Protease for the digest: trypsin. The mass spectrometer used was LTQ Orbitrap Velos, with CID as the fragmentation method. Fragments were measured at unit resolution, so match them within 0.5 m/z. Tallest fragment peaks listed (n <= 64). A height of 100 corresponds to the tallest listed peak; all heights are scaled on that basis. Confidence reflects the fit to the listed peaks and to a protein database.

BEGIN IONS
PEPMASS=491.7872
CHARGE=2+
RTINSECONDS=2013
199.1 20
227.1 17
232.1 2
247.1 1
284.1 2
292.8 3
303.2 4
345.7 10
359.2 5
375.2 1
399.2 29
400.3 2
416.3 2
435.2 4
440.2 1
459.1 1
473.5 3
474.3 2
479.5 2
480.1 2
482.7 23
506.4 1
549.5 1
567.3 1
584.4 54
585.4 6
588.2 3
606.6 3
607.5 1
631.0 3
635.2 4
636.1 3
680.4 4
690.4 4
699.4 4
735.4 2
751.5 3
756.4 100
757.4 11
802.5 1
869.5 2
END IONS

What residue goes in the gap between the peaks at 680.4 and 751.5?
The gap comes to 71.1. The residue that fits is alanine (A), residue mass 71.0.

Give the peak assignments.
y3 303.2; y4 416.3; y6 584.4; y6++ 292.8; y7 699.4; y8 756.4; b2 227.1; b4 399.2; b7 680.4; b8 751.5; a2 199.1; prec-H2O++ 482.7; b4 13C 400.3; y6 13C 585.4; y8 13C 757.4

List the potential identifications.
LIGDPALAGR (confidence 99%)